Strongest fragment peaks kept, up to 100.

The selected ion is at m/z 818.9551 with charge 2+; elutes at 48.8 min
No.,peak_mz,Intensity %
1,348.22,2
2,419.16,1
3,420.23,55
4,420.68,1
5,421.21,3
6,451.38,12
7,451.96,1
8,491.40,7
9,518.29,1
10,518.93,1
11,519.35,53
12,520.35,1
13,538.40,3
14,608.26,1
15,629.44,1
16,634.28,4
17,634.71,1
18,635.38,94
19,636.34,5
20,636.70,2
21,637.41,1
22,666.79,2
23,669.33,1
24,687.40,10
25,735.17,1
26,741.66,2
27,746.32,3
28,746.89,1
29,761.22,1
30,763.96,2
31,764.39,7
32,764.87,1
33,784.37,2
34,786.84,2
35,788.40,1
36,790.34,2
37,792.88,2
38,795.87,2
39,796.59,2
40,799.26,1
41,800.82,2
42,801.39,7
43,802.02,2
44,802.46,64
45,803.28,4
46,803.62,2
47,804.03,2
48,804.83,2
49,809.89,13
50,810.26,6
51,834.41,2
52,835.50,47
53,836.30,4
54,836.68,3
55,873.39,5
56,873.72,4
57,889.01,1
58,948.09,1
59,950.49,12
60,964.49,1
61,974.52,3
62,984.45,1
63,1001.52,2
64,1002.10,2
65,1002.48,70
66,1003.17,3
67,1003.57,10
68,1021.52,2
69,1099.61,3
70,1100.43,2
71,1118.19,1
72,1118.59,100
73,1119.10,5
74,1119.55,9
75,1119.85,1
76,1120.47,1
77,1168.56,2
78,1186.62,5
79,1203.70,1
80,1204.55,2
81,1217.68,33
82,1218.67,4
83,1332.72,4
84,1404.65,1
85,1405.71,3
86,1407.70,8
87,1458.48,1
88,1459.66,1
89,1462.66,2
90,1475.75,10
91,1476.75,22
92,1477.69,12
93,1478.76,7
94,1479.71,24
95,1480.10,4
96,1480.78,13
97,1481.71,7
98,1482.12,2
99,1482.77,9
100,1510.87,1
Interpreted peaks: 451.38 -> y1, 538.40 -> y2, 635.38 -> y3, 764.39 -> y4, 835.50 -> y5, 950.49 -> y6, 1021.52 -> y7, 1118.59 -> y8, 1217.68 -> y9, 420.23 -> b1, 519.35 -> b2, 687.40 -> b4, 802.46 -> b5, 873.39 -> b6, 1002.48 -> b7, 1099.61 -> b8, 1186.62 -> b9, 1168.56 -> b9-H2O, 491.40 -> a2, 974.52 -> a7, 809.89 -> precursor-H2O 2+, 636.34 -> y3 iso1, 803.28 -> b5 iso1, 1100.43 -> b8 iso1, 1218.67 -> y9 iso1
Interpretation: (tmtpro)-DVPADAEPSK(tmtpro) - 0.99
Modifications: a TMTpro tag on the N-terminus and a TMTpro tag on K10; Chemical formula: C59[13C]14H119N13[15N]4O24; Intensity explained: 70%; Backbone bonds with an ion: 9 of 9; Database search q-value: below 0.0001; Protein's organism: Streptomyces formicae; Precursor neutral mass: 1635.896 Da; Stretches of unproven order: none

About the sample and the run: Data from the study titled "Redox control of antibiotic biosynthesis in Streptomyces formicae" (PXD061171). The sample was taken from Streptomyces formicae. The sample: material: whole-cell biomass; medium: SFM agar; time: 5 days growth. enzyme=trypsin. For these measurements the instrument was Orbitrap Eclipse and fragmentation was done by CID. Fragment m/z values are accurate only to about 0.5.